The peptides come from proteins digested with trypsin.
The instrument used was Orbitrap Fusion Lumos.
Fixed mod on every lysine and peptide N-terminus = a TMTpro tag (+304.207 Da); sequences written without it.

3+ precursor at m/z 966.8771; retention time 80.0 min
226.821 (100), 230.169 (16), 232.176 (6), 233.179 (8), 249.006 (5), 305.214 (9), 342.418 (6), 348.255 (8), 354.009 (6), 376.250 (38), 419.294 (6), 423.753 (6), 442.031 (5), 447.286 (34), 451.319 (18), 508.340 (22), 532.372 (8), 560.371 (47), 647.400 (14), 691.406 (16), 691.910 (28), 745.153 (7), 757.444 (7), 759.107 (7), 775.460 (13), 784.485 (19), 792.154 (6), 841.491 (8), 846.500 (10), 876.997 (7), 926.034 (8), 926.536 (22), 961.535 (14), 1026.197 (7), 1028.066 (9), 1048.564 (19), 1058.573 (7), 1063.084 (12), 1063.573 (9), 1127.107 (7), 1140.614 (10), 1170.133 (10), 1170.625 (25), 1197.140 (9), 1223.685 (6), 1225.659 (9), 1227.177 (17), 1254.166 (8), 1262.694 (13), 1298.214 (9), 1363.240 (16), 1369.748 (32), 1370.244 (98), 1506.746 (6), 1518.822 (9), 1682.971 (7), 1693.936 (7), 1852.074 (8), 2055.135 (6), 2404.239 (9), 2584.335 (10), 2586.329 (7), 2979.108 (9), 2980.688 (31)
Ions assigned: 451.319: y1 +K, 508.340: y2 +G, 784.485: y4 +YL, 691.406: y9++, 926.034: y14++, 1170.133: y19++, 376.250: b1 +A, 447.286: b2 +A, 560.371: b3 +I, 647.400: b4 +S, 775.460: b5 +Q, 846.500: b6 +A, 1048.564: b8 +SD, 757.444: b5-H2O, 348.255: a1, 419.294: a2, 532.372: a3, 305.214: cleaved tag, 1170.625: y19++ 13C
Proposed sequence: AAISQASDVAALDNVRVEYLGK
Estimated confidence: 0.99
Formula: C115[13C]14H214N30[15N]4O40 | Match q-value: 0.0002 | Measured neutral mass: 2897.609 Da